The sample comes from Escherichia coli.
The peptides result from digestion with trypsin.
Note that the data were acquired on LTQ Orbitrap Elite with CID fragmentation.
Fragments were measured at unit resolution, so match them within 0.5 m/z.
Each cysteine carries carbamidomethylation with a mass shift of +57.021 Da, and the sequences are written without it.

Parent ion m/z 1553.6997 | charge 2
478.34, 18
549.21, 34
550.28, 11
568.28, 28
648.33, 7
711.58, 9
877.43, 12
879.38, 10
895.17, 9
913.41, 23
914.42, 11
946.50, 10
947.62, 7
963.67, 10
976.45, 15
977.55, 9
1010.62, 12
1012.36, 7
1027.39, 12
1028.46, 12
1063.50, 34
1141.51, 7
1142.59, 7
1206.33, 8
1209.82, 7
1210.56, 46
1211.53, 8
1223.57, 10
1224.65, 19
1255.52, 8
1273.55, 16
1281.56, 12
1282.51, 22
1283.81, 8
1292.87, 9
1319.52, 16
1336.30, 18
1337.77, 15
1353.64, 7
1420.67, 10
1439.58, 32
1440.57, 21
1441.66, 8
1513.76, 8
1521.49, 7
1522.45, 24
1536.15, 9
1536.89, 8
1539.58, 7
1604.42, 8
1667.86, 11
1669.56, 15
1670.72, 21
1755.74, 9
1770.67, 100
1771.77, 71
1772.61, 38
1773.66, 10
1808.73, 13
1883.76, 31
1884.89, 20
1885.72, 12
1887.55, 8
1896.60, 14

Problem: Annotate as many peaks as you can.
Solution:
* 478.34 = y4
* 549.21 = y5
* 648.33 = y6
* 976.45 = y9
* 1063.50 = y10
* 1210.56 = y11
* 1281.56 = y12
* 1439.58 = y14
* 1669.56 = y16
* 1770.67 = y17
* 1883.76 = y18
* 568.28 = b5
* 913.41 = b8
* 1027.39 = b9
* 1223.57 = b11
* 1336.30 = b12
* 1667.86 = b15
* 1896.60 = b18
* 895.17 = b8-H2O
* 1206.33 = b11-NH3
* 1319.52 = b12-NH3
* 1420.67 = b13-NH3
* 1808.73 = b17-NH3
* 550.28 = y5+i
* 914.42 = b8+i
* 977.55 = y9+i
* 1211.53 = y11+i
* 1440.57 = y14+i
* 1771.77 = y17+i
* 1884.89 = y18+i

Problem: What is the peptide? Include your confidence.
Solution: M[Oxidation]GTM[Oxidation]DPTFNPVITDDSAAFSEQAVAAMEK
Probability: 99%

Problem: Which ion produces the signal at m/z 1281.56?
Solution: The ion at m/z 1281.56 is y12, corresponding to the last 12 residues (AFSEQAVAAMEK), charge 1+.

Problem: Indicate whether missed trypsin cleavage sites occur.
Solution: There are none.

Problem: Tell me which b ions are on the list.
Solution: b5, b8, b9, b11, b12, b15 and b18.

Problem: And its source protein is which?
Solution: Glucose-1-phosphatase (agp, P19926), residues 142 to 170.